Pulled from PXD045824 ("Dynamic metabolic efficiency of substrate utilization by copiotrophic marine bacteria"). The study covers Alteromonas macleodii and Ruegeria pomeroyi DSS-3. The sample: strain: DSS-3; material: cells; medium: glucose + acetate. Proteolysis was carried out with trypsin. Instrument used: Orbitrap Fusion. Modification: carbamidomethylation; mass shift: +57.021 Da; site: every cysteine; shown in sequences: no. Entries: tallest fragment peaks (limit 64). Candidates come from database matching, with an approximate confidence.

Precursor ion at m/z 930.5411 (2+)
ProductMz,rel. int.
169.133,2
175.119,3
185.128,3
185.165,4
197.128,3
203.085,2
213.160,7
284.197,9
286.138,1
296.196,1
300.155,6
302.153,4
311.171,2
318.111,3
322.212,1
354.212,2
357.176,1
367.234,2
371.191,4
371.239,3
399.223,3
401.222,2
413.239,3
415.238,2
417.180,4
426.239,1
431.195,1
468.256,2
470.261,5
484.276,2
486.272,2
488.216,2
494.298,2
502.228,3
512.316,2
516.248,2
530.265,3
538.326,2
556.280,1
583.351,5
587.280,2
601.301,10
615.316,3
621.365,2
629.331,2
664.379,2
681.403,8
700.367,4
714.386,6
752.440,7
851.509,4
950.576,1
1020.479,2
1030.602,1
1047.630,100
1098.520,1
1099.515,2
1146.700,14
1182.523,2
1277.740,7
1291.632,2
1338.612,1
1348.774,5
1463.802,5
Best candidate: VLALDAMVPVVAPVNPVR (99%)
Mods: none; Intensity explained: 76%; Cleavages seen: 13 of 17; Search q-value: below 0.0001; Order not shown by the fragments: V1-L2, P13-N15, P16-V17
Peak identities: 175.119 -> y1 | 371.239 -> y3 | 681.403 -> y6 | 752.440 -> y7 | 851.509 -> y8 | 950.576 -> y9 | 1047.630 -> y10 | 1146.700 -> y11 | 1277.740 -> y12 | 1348.774 -> y13 | 1463.802 -> y14 | 213.160 -> b2 | 284.197 -> b3 | 714.386 -> b7 | 354.212 -> y3-NH3 | 468.256 -> y4-NH3 | 664.379 -> y6-NH3 | 1030.602 -> y10-NH3 | 494.298 -> b5-H2O | 185.165 -> a2 | 169.133 -> int(VP-CO) | 185.128 -> int(LA) | 197.128 -> int(VP) | 203.085 -> int(AM) | 296.196 -> int(VPV) | 300.155 -> int(ALD) | 302.153 -> int(AMV) | 311.171 -> int(PVN) | 318.111 -> int(DAM) | 367.234 -> int(PVVA) | 371.191 -> int(ALDA) | 413.239 -> int(LALD) | 417.180 -> int(DAMV) | 431.195 -> int(LDAM)